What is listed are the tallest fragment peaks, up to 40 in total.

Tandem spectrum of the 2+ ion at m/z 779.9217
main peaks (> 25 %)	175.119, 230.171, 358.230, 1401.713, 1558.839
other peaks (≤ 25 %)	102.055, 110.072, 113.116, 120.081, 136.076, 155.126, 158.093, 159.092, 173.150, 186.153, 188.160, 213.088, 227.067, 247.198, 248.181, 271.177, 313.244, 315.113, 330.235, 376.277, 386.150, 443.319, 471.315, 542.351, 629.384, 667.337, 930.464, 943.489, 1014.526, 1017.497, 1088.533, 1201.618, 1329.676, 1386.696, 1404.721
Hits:
* (tmt)-QLASPC(cam)GAWALR (confident)
Modifications: a TMT 6/10/11-plex tag on the N-terminus and carbamidomethylation on C6; Chemical formula: C66[13C]4H112N19[15N]O18S; Monoisotopic mass: 1557.8289 Da; Bonds covered: 7 of 11; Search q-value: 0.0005; Species: Homo sapiens; Observed mass: 1557.829 Da; Residues the ladder does not order: P5-G7, W9-L11
Assignments:
ion	m/z
whole tag	230.171
parent	1558.839
b1	358.230
y1	175.119
imm(W)	159.092
b3	542.351
y11	1201.618
a1	330.235
b2	471.315
b4	629.384
y10	1088.533
b8	1014.526
y8	930.464
y9	1017.497
internal PC(cam)GA	386.150
y1-NH3	158.093
a2	443.319
y2-NH3	271.177
internal PC(cam)G	315.113
b7	943.489

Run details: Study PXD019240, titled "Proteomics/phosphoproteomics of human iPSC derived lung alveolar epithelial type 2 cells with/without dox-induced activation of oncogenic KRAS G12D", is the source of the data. This one is from Homo sapiens. Digestion was done with trypsin. What were the spectra measured on? Q Exactive HF-X. Where isotope peaks gave a fragment's charge, it was converted to its singly charged m/z.